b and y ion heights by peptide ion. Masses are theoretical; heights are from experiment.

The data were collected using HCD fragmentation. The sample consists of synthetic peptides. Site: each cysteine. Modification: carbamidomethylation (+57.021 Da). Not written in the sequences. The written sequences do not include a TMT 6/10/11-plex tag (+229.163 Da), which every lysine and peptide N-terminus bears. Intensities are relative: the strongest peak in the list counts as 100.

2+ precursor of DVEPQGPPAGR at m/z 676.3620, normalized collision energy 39
1) 175.12(27) "y1"
2) 232.14(6) "y2"
3) 303.18(2) "y3"
4) 345.20(84) "b1"
5) 390.21(3) "y8++"
6) 400.23(6) "y4"
7) 444.27(37) "b2"
8) 497.28(21) "y5"
9) 554.30(19) "y6"
10) 573.31(100) "b3"
11) 670.36(5) "b4"
12) 682.36(3) "y7"
13) 779.42(80) "y8"
14) 798.42(16) "b5"
15) 855.44(31) "b6"
16) 908.46(11) "y9"
17) 952.49(1) "b7"
18) 1007.53(24) "y10"
19) 1120.58(1) "b9"
20) 1177.61(4) "b10"

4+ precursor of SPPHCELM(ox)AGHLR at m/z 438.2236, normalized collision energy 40
1) 175.12(36) "y1"
2) 213.13(12) "y3++"
3) 241.65(4) "y4++"
4) 277.16(2) "y5++"
5) 288.20(28) "y2"
6) 317.20(100) "b1"
7) 324.69(25) "b4++"
8) 404.70(21) "b5++"
9) 414.26(13) "b2"
10) 425.26(14) "y3"
11) 469.22(34) "b6++"
12) 482.28(23) "y4"
13) 511.31(5) "b3"
14) 525.77(5) "b7++"
15) 553.32(20) "y5"
16) 648.37(16) "b4"
17) 700.36(1) "y6"
18) 808.40(1) "b5"

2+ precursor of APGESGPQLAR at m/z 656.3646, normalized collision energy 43
1) 175.12(71) "y1"
2) 246.16(10) "y2"
3) 301.21(100) "b1"
4) 359.24(8) "y3"
5) 398.26(4) "b2"
6) 455.28(9) "b3"
7) 487.30(1) "y4"
8) 506.26(3) "y10++"
9) 584.32(29) "b4"
10) 641.37(15) "y6"
11) 671.36(16) "b5"
12) 728.38(76) "b6"
13) 825.43(1) "b7"
14) 857.45(5) "y8"
15) 914.47(13) "y9"
16) 953.49(13) "b8"
17) 1011.52(63) "y10"
18) 1066.57(3) "b9"